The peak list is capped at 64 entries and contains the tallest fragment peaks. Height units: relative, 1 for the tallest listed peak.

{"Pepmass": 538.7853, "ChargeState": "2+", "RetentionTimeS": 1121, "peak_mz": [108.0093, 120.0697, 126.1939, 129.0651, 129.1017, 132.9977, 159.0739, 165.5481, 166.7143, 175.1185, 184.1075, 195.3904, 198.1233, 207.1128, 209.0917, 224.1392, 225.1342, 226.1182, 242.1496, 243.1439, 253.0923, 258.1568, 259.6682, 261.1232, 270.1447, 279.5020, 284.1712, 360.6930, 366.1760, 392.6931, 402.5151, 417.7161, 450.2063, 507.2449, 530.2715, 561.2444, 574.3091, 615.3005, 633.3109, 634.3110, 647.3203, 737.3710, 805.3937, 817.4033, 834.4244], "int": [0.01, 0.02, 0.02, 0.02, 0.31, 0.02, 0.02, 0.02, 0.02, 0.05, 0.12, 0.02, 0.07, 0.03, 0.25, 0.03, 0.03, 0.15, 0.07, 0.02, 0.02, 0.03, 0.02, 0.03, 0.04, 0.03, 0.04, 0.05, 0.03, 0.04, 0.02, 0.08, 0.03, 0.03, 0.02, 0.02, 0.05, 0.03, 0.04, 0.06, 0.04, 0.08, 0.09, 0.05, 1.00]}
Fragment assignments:
m/z 175.1185: y_1
m/z 574.3091: y_4
m/z 737.3710: y_5
m/z 834.4244: y_6
m/z 417.7161: y_6²⁺
m/z 243.1439: b_2
m/z 817.4033: y_6-NH3
m/z 225.1342: b_2-H2O
m/z 226.1182: b_2-NH3
m/z 530.2715: prec-NH3²⁺
m/z 261.1232: int(PY)
m/z 561.2444: int(PYYH)
First choice: NKPYYHVR (0.99)
Calculated monoisotopic mass: 1075.5563 Da | Share of listed intensity explained: 49% | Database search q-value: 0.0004 | Taxon: Flavobacterium johnsoniae | Order not fixed by the main ion series: N1-K2, Y5-V7

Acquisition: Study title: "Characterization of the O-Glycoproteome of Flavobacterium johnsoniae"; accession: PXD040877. The sample derives from Flavobacterium johnsoniae UW101. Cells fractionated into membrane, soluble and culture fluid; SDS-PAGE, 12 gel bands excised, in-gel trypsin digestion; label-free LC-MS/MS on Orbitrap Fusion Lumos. Sample conditions: strain: UW101; extract: SDS-PAGE gel bands, trypsin digest. Digestion of the proteins employed trypsin. The mass spectrometer used for acquisition was Orbitrap Fusion Lumos.